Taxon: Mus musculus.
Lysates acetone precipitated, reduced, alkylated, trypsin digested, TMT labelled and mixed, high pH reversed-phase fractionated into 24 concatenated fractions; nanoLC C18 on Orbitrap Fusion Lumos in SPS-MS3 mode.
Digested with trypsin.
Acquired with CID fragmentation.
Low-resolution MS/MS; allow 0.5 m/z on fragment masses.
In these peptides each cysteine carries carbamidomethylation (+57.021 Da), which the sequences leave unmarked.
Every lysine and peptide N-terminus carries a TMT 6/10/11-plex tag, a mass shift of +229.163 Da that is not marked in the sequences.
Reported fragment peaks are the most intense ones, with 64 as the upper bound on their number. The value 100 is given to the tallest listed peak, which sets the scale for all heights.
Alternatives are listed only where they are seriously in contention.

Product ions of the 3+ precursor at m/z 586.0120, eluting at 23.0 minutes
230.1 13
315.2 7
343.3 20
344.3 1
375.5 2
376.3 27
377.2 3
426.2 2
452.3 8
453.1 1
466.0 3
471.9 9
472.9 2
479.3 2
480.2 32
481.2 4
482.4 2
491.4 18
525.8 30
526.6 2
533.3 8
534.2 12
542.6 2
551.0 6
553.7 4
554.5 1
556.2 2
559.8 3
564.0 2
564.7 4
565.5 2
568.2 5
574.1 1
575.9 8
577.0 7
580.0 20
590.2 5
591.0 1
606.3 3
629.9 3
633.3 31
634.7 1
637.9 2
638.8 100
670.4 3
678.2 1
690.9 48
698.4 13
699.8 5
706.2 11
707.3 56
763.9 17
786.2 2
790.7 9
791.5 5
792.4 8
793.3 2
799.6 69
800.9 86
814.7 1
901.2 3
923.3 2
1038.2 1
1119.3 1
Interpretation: LHPESKDDK - 99%
Molecular formula: C69[13C]12H133N16[15N]3O23
Monoisotopic mass: 1755.0135 Da
Intensity explained: 60%
Bond coverage: 8 of 8
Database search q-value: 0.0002
Protein: T-complex protein 1 subunit alpha (Tcp1, P11983)
Protein positions: 533-541
Protein's organism: Mus musculus
Measured neutral mass: 1755.014 Da
Residues whose order the peaks leave open: none
Assignments:
  315.2 a1+
  343.3 b1+
  376.3 y1+
  377.2 y1+ isotope
  452.3 a2+
  471.9 y8+++
  480.2 b2+
  481.2 b2+ isotope
  482.4 y4++
  491.4 y2+
  525.8 y5++
  575.9 b6++
  580.0 parent-H2O+++
  590.2 y6++
  606.3 y3+
  629.9 y7-H2O++
  633.3 b7++
  638.8 y7++
  690.9 b8++
  698.4 y8-H2O++
  706.2 b4+
  707.3 y8++